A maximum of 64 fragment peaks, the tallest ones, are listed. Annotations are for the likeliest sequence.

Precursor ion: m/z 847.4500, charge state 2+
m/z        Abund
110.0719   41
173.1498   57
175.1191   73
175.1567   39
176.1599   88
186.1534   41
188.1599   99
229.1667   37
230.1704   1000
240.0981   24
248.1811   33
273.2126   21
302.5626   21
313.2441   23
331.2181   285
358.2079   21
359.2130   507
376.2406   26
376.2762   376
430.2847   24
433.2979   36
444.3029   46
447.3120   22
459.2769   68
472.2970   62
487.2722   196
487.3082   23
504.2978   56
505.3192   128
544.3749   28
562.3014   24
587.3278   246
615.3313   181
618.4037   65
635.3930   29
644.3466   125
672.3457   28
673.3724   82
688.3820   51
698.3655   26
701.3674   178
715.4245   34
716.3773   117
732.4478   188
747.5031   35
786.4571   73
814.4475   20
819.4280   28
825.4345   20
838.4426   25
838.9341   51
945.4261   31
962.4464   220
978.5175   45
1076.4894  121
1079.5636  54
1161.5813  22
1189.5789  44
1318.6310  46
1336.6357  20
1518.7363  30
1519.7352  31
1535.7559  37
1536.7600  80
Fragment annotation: 230.1704 [whole tag], 331.2181 [a1], 359.2130 [b1], 376.2762 [y1], 459.2769 [a2], 487.2722 [b2], 487.3082 [y2-H2O], 505.3192 [y2], 615.3313 [b3], 618.4037 [y3], 688.3820 [a4], 698.3655 [b4-H2O], 715.4245 [y4-NH3], 716.3773 [b4], 732.4478 [y4], 838.4426 [p-H2O^2], 838.9341 [p-NH3^2], 945.4261 [b6-NH3], 962.4464 [b6], 978.5175 [y6], 1076.4894 [b7], 1079.5636 [y7], 1161.5813 [a8], 1189.5789 [b8]
Hits:
* (tmt)-EQQTMDNLEK(tmt) - 99%
Formula: C65[13C]8H122N16[15N]2O25S | Mass error: +5.7 ppm | Matched intensity: 65% | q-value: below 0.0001 | Organism: Mus musculus | Precursor neutral mass: 1692.885 Da | Order taken from the database: M5-D6

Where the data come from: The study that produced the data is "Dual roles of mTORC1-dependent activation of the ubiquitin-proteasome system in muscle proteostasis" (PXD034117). The sample comes from Mus musculus. Sample details: material: skeletal muscle. Proteins were subjected to digestion with trypsin. Acquisition was done on Q Exactive HF.